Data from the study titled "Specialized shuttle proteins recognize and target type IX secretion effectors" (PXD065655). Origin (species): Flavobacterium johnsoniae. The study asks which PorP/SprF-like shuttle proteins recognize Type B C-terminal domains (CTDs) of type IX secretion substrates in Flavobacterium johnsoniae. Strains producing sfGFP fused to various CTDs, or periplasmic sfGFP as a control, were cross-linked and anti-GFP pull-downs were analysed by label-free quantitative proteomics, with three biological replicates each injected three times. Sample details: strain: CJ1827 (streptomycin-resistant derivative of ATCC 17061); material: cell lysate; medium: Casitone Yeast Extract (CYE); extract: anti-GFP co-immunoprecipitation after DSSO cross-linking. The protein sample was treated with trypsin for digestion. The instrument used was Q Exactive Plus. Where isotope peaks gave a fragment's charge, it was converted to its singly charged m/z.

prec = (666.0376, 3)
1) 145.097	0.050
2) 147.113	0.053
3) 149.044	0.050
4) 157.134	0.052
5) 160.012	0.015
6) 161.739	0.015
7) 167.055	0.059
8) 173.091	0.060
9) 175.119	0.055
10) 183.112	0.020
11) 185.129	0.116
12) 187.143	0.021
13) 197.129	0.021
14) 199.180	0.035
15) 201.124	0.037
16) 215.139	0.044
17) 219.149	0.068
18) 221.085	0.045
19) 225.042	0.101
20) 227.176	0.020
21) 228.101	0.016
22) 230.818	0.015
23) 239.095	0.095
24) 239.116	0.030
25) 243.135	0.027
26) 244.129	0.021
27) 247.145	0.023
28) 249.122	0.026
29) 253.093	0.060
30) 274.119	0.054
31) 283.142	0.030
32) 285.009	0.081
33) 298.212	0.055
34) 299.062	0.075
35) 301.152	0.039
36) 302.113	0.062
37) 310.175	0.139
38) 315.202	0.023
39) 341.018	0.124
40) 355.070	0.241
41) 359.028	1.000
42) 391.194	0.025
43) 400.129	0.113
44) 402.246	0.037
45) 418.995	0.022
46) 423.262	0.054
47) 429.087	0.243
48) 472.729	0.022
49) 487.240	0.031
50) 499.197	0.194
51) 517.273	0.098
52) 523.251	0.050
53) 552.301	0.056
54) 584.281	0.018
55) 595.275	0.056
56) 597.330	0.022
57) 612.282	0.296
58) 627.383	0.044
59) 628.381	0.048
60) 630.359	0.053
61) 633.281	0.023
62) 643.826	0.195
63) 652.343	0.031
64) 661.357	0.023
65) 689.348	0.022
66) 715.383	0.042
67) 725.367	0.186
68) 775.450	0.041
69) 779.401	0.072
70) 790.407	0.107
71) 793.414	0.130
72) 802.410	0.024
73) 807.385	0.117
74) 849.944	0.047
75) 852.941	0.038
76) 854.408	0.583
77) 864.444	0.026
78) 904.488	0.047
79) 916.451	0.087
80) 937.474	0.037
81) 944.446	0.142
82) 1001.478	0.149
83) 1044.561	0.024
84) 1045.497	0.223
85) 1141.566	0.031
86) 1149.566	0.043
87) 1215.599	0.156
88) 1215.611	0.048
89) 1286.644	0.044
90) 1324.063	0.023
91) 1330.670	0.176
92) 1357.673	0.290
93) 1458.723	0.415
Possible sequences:
- IALIGALANDKNSPLGSWR	0.90
Elemental formula: C89H146N26O26 | Theoretical neutral mass: 1995.0902 Da | Precursor mass error: +0.4 ppm | Intensity explained: 8% | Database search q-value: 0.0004 | Order not fixed by the main ion series: I1-A2, G5-D10, P14-W18
Matched peaks: y1 (175.119); y6 (715.383); y7 (802.410); y8 (916.451); y9 (1044.561); y15^2 (793.414); y16^2 (849.944); b2 (185.129); b3 (298.212); y4-H2O (487.240); y10-H2O (1141.566); a2 (157.134)